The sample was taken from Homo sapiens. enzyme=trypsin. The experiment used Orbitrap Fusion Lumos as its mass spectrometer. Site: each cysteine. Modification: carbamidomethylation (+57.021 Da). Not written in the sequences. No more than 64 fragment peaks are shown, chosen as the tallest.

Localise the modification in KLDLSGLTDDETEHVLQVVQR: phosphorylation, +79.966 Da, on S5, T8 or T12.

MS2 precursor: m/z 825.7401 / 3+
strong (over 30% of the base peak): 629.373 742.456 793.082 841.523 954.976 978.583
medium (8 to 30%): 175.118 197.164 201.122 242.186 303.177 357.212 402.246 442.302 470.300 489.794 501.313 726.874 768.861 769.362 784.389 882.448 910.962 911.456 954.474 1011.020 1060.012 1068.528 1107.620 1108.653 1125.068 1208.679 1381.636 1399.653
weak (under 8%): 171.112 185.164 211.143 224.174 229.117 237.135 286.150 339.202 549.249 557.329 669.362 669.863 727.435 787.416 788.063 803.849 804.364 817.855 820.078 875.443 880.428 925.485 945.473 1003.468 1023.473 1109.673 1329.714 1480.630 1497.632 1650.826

Checked against b5 at 557.329 and b7 at 727.435: T8 fits, no fit for S5. T8 fits y12(2+) at 726.874, y13(2+) at 784.389 and y10 at 1208.679; the alternative, T12, fails to. The site is T8, that is, KLDLSGLT[+79.9663]DDETEHVLQVVQR.

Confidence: very high, 98%
Interpreted peaks: 742.456 = y6, 841.523 = y7, 793.082 = p-H3PO4(3+), 629.373 = y5, 978.583 = y8, 954.976 = y17-H3PO4(2+) 13C, 954.474 = y17-H3PO4(2+), 501.313 = y4, 175.118 = y1, 1399.653 = b13-H3PO4, 1068.528 = y19-H3PO4(2+), 489.794 = y8(2+), 911.456 = y16-H3PO4(2+) 13C, 1107.620 = y9, 357.212 = b3, 726.874 = y12(2+), 910.962 = y16-H3PO4(2+), 402.246 = y3, 442.302 = a4, 769.362 = b14-H3PO4(2+) 13C, 1011.020 = y18-H3PO4(2+), 1125.068 = y20-H3PO4(2+), 1208.679 = y10, 768.861 = b14-H3PO4(2+), 470.300 = b4, 242.186 = b2, 303.177 = y2, 1060.012 = y18(2+), 784.389 = y13(2+), 201.122 = int LS, 882.448 = y15-H3PO4(2+), 1497.632 = b13, 817.855 = b14(2+), 669.863 = y11(2+) 13C, 237.135 = int HV, 339.202 = b3-H2O, 557.329 = b5, 727.435 = b7, 1003.468 = y17(2+), 286.150 = y2-NH3, 1023.473 = b9, 669.362 = y11(2+), 171.112 = int GL, 229.117 = int LD, 224.174 = b2-H2O